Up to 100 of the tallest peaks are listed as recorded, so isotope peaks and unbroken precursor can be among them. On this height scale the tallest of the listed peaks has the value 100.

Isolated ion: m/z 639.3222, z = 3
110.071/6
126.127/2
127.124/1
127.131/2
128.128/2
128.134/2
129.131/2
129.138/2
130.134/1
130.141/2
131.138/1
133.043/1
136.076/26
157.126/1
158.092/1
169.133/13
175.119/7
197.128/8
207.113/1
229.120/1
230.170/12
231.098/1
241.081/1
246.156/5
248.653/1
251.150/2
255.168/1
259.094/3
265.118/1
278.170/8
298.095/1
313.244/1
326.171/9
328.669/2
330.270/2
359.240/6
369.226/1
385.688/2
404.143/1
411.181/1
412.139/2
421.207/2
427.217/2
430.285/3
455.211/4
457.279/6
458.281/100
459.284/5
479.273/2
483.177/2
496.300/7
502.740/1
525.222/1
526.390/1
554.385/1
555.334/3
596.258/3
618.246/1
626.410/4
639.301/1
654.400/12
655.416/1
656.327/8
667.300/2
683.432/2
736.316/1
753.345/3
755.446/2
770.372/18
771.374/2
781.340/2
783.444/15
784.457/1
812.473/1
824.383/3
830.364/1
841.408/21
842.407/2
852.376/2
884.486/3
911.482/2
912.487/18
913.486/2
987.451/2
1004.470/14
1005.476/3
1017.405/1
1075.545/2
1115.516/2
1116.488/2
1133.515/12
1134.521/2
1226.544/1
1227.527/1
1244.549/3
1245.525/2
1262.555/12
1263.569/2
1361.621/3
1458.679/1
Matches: {"(tmt)-K(succ)PVEEYANC(cam)HLAR": "90%"}
Mods: a TMT 6/10/11-plex tag on the N-terminus, succinylation on K1 and carbamidomethylation on C9; Molecular formula: C80[13C]4H131N22[15N]O26S; Precursor mass error: -0.7 ppm; Cleavages seen: 12 of 12; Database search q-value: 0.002; Neutral mass: 1914.945 Da; Residues whose order the peaks leave open: none
Peak assignments: imm. H = 110.071, reporter = 126.127, reporter = 127.124, reporter = 127.131, reporter = 128.128, reporter = 128.134, reporter = 129.131, reporter = 129.138, reporter = 130.134, reporter = 130.141, reporter = 131.138, imm. C(cam) = 133.043, imm. Y = 136.076, y1-NH3 = 158.092, internal PV-CO = 169.133, y1 = 175.119, internal PV = 197.128, internal VE = 229.120, whole tag = 230.170, internal EE-CO = 231.098, internal EE-H2O = 241.081, y2 = 246.156, y4^2 = 248.653, internal HL = 251.150, internal EE = 259.094, b2^2 = 278.170, internal C(cam)H = 298.095, internal PVE = 326.171, y5^2 = 328.669, y3 = 359.240, y6^2 = 385.688, internal C(cam)HL = 411.181, internal NC(cam)H = 412.139, y7^2 = 421.207, a1 = 430.285, internal PVEE = 455.211, b1 = 458.281, b1 13C = 459.284, y4-NH3 = 479.273, internal ANC(cam)H = 483.177, y4 = 496.300, y8^2 = 502.740, internal NC(cam)HL = 525.222, b2 = 555.334, a3 = 626.410, b3 = 654.400, y5 = 656.327, y6-NH3 = 753.345, a4 = 755.446, y6 = 770.372, y6 13C = 771.374, b4 = 783.444, y7-NH3 = 824.383, y7 = 841.408, y7 13C = 842.407, a5 = 884.486, b5 = 912.487, b5 13C = 913.486, y8-NH3 = 987.451, y8 = 1004.470, y8 13C = 1005.476, b6 = 1075.545, y9-NH3 = 1116.488, y9 = 1133.515, y9 13C = 1134.521, y10-H2O = 1244.549, y10-NH3 = 1245.525, y10 = 1262.555, y11 = 1361.621, y12 = 1458.679

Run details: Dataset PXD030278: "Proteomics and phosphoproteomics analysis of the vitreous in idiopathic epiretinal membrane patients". Sample from Homo sapiens. Sample conditions: material: vitreous humor. Protease: trypsin. Fragmentation: HCD; instrument: Orbitrap Exploris 480.